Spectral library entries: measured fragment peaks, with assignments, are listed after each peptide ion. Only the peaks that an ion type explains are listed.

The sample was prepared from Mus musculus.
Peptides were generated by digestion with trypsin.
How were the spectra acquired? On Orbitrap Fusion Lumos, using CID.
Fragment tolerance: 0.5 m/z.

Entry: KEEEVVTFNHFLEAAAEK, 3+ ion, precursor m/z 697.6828
607.5  218 b10++
615.4  150 b5
689.2  999 y12++
691.9  409 p-H2O+++
731.5  369 y7
732.6  178 y7 isotope
739.1  263 y13++
788.7  210 y14++
873.3  348 b15++
878.6  327 y8
917.8  445 y16++
973.4  481 b17++
982.3  984 y17++
Confidence in the match: almost certain